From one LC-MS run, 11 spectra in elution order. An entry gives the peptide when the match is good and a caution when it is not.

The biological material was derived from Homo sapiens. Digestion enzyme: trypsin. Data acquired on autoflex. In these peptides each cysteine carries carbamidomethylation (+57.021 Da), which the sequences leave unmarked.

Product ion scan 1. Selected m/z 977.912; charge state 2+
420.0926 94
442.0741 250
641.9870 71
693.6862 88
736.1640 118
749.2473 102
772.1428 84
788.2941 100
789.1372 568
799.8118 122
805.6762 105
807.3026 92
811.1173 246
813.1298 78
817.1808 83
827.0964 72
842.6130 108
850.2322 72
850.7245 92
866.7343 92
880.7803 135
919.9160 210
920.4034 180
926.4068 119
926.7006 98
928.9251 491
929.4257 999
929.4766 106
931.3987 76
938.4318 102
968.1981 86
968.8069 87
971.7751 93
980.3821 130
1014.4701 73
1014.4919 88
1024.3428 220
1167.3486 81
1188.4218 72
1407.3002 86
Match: SRSRDS[Phospho]GDENEPIQER
Match probability: 25%
Close rivals: SRS[Phospho]RDSGDENEPIQER (prob. 20%); S[Phospho]RSRDSGDENEPIQER (prob. 15%)
Fragment matches (top candidate):
928.93: prec-H3PO4++
929.43: prec-H3PO4++ isotope
1014.49: y8+

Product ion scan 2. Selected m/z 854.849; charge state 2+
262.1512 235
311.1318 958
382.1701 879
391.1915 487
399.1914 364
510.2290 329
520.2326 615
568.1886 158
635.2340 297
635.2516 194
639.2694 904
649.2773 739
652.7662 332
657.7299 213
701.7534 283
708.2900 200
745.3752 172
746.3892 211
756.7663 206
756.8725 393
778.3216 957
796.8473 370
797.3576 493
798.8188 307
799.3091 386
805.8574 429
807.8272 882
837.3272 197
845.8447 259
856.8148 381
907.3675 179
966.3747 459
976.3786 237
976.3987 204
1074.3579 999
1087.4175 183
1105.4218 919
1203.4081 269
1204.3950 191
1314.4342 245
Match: LHQS[Phospho]ASSSTSS[Phospho]LSTR
Match probability: 10%
Close rivals: LHQS[Phospho]ASSSTSSLS[Phospho]TR (prob. 10%); LHQS[Phospho]ASS[Phospho]STSSLSTR (prob. 5%); LHQS[Phospho]ASSSTS[Phospho]SLSTR (prob. 5%)
Fragment matches (top candidate):
805.86: prec-H3PO4++
845.84: prec-H2O++

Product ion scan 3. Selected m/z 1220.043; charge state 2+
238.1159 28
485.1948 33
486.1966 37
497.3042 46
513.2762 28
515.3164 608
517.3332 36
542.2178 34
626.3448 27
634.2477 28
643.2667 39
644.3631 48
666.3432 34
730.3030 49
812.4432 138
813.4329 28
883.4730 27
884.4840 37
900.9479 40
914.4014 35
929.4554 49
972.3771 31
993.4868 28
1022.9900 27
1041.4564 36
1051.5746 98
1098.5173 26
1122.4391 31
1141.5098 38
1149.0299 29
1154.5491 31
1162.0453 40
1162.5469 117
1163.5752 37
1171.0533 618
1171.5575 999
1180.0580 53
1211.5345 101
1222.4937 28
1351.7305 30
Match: T[Phospho]GSQEGTSMEGSRPAAPAEPGTLK
Match probability: 40%
Close rivals: TGS[Phospho]QEGTSMEGSRPAAPAEPGTLK (prob. 35%); TGSQEGTS[Phospho]MEGSRPAAPAEPGTLK (prob. 15%)
Protein's organism: Homo sapiens
Fragment matches (top candidate):
485.19: b5-H3PO4+
497.30: y5-H2O+
515.32: y5+
542.22: b6-H3PO4+
626.34: y6-H2O+
643.27: b7-H3PO4+
644.36: y6+
730.30: b8-H3PO4+
812.44: y8+
883.47: y9+
993.49: y20++
1041.46: b22-H3PO4++
1051.57: y11+
1171.05: prec-H3PO4++
1171.56: prec-H3PO4++ isotope
1211.53: prec-NH3++
1351.73: y14+

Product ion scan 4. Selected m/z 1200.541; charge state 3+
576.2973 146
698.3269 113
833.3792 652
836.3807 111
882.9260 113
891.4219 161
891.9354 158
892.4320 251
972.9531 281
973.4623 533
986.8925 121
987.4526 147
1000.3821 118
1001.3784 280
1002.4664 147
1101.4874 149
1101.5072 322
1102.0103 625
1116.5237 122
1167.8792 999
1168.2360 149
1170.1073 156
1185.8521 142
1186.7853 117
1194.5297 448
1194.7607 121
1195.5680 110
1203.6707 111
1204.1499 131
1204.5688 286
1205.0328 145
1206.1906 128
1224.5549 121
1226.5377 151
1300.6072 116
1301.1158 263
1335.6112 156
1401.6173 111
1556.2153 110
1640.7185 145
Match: YRPENTPEPVSTSVSHYGAEPTTVS[Phospho]PCPSSSAK
Match probability: 85%
PTMs: phosphorylation on S25 | Formula: C150H232N41O58PS | Share of listed intensity explained: 58% | Protein's organism: Homo sapiens | Order not fixed by the main ion series: Y1-R2, P3-E8, P9-H16, G18-E20, P21-V24, P26-C27, P28-K33
Fragment matches:
576.30: y6+
833.38: y8+
891.42: b16++
972.95: b17++
973.46: b17++ isotope
987.45: b8+
1000.38: y9+
1101.51: b20++
1102.01: b20++ isotope
1116.52: y22-H3PO4++
1167.88: prec-H3PO4+++
1194.53: prec-H2O+++
1300.61: b24++
1301.12: b24++ isotope
1640.72: y31++

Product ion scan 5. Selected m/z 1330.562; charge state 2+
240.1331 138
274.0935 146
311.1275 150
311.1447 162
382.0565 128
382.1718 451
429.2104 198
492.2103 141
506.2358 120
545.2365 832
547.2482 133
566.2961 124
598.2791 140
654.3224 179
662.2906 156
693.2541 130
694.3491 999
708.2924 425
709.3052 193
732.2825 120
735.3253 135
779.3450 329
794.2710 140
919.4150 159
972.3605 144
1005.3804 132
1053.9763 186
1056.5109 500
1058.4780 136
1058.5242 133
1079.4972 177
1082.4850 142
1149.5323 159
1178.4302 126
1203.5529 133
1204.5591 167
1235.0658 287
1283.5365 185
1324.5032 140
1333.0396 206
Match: [Gln->pyro-Glu]-QQAAYYAQTS[Phospho]PQGM[Oxidation]PQHPPAPQGQ
Match probability: 80%
Close rivals: [Gln->pyro-Glu]-QQAAYYAQT[Phospho]SPQGM[Oxidation]PQHPPAPQGQ (prob. 10%)
Protein's organism: Homo sapiens
Fragment matches (top candidate):
382.17: b4+
429.21: y4+
545.24: b5+
694.35: y7+
708.29: b6+
779.35: b7+
1056.51: y10+
1203.55: y11+
1204.56: y11+ isotope

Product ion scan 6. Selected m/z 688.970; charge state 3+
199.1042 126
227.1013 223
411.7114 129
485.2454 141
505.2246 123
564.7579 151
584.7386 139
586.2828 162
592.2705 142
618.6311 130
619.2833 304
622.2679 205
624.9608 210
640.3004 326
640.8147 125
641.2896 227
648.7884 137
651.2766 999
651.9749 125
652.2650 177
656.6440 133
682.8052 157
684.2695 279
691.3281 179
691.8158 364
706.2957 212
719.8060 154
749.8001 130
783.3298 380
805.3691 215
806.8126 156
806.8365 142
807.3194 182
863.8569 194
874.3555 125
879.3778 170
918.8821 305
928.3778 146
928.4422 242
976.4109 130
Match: IPEINSSDMSAHVTS[Phospho]PSGR
Match probability: 50%
Close rivals: IPEINSSDMSAHVTSPS[Phospho]GR (prob. 35%)
Protein's organism: Homo sapiens
Fragment matches (top candidate):
411.71: y8-H3PO4++
485.25: y5-H3PO4+
586.28: y6-H3PO4+
651.28: y18+++
682.81: b13-NH3++
684.27: y6+
691.33: b13++
706.30: y13++
749.80: y14++
783.33: y7+
806.84: y15++
918.88: y17-H2O++
976.41: y18++

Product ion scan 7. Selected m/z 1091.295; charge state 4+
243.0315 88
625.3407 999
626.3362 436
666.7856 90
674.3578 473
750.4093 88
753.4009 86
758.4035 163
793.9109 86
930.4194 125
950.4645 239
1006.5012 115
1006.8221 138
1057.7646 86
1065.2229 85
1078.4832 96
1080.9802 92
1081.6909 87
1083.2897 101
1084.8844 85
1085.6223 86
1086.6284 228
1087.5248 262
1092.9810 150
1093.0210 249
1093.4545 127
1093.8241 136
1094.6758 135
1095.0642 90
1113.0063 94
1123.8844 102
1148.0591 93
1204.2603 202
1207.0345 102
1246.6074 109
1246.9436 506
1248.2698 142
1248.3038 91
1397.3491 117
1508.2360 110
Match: KLSDHPPTLPLQQHQHQPQPPQY[Phospho]APAPQQLQQPPQQR
Match probability: 40%
Close rivals: KLS[Phospho]DHPPTLPLQQHQHQPQPPQYAPAPQQLQQPPQQR (prob. 10%); KLSDHPPT[Phospho]LPLQQHQHQPQPPQYAPAPQQLQQPPQQR (prob. 5%)
Fragment matches (top candidate):
625.34: y5+
674.36: y11++
753.40: y6+
758.40: y13++
793.91: y14++
1246.61: b32+++
1508.24: b26++

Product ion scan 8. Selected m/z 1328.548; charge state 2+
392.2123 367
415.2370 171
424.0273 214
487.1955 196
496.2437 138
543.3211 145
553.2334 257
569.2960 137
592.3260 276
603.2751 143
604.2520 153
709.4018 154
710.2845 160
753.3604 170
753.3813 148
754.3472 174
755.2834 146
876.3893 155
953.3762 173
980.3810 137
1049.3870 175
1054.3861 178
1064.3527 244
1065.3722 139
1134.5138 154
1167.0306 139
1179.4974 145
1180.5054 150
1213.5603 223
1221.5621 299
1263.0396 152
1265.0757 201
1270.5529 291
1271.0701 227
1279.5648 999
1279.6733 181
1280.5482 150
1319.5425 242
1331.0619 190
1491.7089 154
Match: KGS[Phospho]ISS[Phospho]TQDTPVAVEEDCSLASSK
Match probability: 15%
Close rivals: KGSIS[Phospho]S[Phospho]TQDTPVAVEEDCSLASSK (prob. 10%); KGS[Phospho]ISST[Phospho]QDTPVAVEEDCSLASSK (prob. 5%); KGS[Phospho]ISSTQDT[Phospho]PVAVEEDCSLASSK (prob. 5%)
Fragment matches (top candidate):
392.21: y4+
553.23: b5+
592.33: y6+
1064.35: b9+
1279.56: prec-H3PO4++
1319.54: prec-H2O++
1491.71: y14+

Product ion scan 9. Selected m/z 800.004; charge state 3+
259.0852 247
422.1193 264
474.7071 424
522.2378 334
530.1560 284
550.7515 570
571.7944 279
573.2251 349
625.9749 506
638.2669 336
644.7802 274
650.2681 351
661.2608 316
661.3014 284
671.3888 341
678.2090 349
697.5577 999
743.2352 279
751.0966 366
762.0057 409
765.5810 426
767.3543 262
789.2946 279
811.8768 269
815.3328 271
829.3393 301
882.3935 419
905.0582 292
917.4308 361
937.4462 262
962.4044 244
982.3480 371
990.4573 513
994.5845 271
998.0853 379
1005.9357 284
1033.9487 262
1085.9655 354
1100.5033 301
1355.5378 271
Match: DDGMEEVVGHTQGPLDGSLY[Phospho]AK
Match probability: 40%
Close rivals: DDGMEEVVGHTQGPLDGS[Phospho]LYAK (prob. 20%)
Fragment matches (top candidate):
522.24: y9++
530.16: b5-H2O+
550.75: y10++
661.30: y5+
767.35: prec-H3PO4+++
811.88: y15++
815.33: y7-H2O+
917.43: y17-NH3++
990.46: y18++
1100.50: y10+
1355.54: b13+

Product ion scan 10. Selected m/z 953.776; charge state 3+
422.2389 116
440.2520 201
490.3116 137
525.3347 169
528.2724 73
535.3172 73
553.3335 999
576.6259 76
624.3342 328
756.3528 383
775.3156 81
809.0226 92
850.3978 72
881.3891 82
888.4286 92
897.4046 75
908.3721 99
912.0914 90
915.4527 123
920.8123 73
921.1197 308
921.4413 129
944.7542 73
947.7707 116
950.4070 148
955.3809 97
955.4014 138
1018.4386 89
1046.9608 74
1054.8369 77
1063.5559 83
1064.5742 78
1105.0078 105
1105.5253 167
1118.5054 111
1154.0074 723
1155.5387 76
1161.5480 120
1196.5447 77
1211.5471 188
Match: APASLLPPAPEHS[Phospho]PPSS[Phospho]PLTQPPEGPK
Match probability: 20%
Close rivals: APASLLPPAPEHS[Phospho]PPSSPLT[Phospho]QPPEGPK (prob. 15%); APASLLPPAPEHSPPSS[Phospho]PLT[Phospho]QPPEGPK (prob. 10%)
Fragment matches (top candidate):
422.24: b5-H2O+
440.25: b5+
525.33: a6+
535.32: b6-H2O+
553.33: b6+
624.33: y6+
756.35: y14++
921.12: prec-H3PO4+++
947.77: prec-H2O+++
1105.01: y21-H3PO4++
1118.51: b21++
1154.01: y21++

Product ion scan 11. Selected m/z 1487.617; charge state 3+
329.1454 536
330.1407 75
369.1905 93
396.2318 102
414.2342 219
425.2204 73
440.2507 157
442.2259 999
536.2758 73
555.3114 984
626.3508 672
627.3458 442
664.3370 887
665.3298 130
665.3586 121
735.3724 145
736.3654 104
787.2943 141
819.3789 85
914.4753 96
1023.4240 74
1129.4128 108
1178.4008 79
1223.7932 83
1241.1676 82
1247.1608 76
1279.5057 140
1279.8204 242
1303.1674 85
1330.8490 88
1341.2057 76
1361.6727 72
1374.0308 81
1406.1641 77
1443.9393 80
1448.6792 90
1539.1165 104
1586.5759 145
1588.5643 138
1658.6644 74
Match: [Acetyl]-SAAGLLAPAPAQAGAPPAPEY[Phospho]YPEEDEELESAEDDERS[Phospho]CR
Match probability: 20%
Close rivals: [Acetyl]-SAAGLLAPAPAQAGAPPAPEYYPEEDEELES[Phospho]AEDDERS[Phospho]CR (prob. 15%); [Acetyl]-SAAGLLAPAPAQAGAPPAPEYY[Phospho]PEEDEELESAEDDERS[Phospho]CR (prob. 10%); [Acetyl]-SAAGLLAPAPAQAGAPPAPEY[Phospho]YPEEDEELES[Phospho]AEDDERSCR (prob. 5%)
Fragment matches (top candidate):
329.15: b4+
414.23: a5+
442.23: b5+
555.31: b6+
626.35: b7+
787.29: y5+
1129.41: y18-NH3++
1586.58: y25++